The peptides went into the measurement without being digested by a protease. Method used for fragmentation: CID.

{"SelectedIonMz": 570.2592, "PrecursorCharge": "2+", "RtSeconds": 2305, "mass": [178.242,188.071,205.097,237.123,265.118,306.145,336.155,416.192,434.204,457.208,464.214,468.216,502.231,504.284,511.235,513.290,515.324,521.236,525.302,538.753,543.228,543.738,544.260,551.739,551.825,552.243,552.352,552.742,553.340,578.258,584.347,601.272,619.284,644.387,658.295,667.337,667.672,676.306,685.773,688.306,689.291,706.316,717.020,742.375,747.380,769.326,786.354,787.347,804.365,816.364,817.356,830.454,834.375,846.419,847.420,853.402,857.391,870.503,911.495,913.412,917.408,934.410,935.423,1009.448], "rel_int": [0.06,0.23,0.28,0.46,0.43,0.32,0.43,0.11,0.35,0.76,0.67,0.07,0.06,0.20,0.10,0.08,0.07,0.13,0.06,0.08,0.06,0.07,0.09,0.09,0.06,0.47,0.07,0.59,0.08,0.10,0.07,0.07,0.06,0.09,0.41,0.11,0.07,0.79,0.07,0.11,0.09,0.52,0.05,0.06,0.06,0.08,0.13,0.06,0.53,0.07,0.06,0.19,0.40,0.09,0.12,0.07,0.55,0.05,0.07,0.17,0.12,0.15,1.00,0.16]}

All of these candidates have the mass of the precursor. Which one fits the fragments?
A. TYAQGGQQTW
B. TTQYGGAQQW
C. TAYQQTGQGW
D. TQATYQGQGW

TYAQGGQQTW, option A. A count of matched b and y ions gives 14 for A, 2 for B, 6 for C and 2 for D.

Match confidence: confident
Peak annotations:
m/z 205.097: y1
m/z 237.123: a2
m/z 265.118: b2
m/z 306.145: y2
m/z 336.155: b3
m/z 416.192: y3-H2O
m/z 434.204: y3
m/z 464.214: b4
m/z 521.236: b5
m/z 578.258: b6
m/z 601.272: y5-H2O
m/z 619.284: y5
m/z 658.295: y6-H2O
m/z 676.306: y6
m/z 688.306: b7-H2O
m/z 689.291: b7-NH3
m/z 706.316: b7
m/z 786.354: y7-H2O
m/z 804.365: y7
m/z 816.364: b8-H2O
m/z 817.356: b8-NH3
m/z 834.375: b8
m/z 857.391: y8-H2O
m/z 917.408: b9-H2O
m/z 935.423: b9